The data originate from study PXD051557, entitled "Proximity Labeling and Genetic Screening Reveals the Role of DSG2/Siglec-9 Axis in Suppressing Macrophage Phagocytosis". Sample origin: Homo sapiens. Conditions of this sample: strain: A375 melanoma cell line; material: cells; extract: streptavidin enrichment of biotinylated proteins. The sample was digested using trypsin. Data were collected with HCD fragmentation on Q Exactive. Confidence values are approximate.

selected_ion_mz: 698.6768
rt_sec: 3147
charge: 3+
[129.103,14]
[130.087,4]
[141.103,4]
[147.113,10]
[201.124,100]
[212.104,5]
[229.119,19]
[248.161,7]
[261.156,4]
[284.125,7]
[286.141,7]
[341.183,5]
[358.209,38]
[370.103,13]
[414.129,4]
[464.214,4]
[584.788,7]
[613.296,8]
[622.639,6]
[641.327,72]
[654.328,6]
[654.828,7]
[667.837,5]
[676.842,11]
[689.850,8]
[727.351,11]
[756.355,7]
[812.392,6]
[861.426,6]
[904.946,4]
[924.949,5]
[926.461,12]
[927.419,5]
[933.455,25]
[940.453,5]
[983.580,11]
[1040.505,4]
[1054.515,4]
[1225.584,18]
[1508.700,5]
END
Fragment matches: 129.103 (y1-H2O); 130.087 (y1-NH3); 147.113 (y1); 201.124 (a2); 212.104 (internal-PN); 229.119 (b2); 261.156 (y2); 284.125 (internal-PGE); 286.141 (b3); 341.183 (y3-NH3); 358.209 (y3); 464.214 (b9²⁺); 584.788 (b11²⁺); 613.296 (b12²⁺); 622.639 (y18³⁺); 641.327 (y6); 727.351 (b14²⁺); 756.355 (y7); 861.426 (y16²⁺); 904.946 (y17²⁺); 924.949 (y18-NH3²⁺); 926.461 (y9); 927.419 (b9); 933.455 (y18²⁺); 1040.505 (b10); 1054.515 (y10); 1225.584 (b12)
Top candidate: DIGSSSKDHLQGLDPGEPNK 99%
PTMs: none
Chemical formula: C87H140N26O34
Mass error: +2.9 ppm
Taxon: Homo sapiens
Order not shown by the fragments: D1-I2, S5-H9, P15-E17